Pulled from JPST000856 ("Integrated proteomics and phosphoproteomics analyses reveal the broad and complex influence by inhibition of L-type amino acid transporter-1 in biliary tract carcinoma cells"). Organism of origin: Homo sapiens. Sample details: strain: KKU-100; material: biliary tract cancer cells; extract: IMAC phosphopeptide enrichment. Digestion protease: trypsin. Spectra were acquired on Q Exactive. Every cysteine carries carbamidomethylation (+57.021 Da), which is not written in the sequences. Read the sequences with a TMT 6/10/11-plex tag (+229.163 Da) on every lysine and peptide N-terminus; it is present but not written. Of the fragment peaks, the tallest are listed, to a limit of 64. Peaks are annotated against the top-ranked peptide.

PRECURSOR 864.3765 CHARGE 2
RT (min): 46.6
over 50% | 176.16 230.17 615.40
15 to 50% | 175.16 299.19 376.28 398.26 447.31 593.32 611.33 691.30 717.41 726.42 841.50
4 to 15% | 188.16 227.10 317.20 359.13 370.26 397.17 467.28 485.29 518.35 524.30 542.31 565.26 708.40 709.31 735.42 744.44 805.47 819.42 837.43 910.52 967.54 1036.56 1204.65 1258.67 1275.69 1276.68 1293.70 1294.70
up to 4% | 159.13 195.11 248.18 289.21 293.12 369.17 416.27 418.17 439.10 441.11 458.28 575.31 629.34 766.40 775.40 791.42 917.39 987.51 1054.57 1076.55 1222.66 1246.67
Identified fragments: 230.17 = intact tag; 369.17 = a1; 376.28 = y1; 397.17 = b1; 398.26 = b2-H3PO4; 447.31 = y2; 518.35 = y3; 565.26 = b3-H3PO4; 615.40 = y4; 744.44 = y5; 841.50 = y6; 910.52 = y7-H3PO4; 967.54 = y8-H3PO4
ID: S(ph)VS(ph)GS(ph)PEPAAK
Posterior probability: 98%
Modifications: phosphorylation on S1, phosphorylation on S3 and phosphorylation on S5; Error: -0.1 ppm; Backbone bonds with an ion: 7 of 10; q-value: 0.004; Taxon: Homo sapiens; Residues whose order the peaks leave open: V2-S5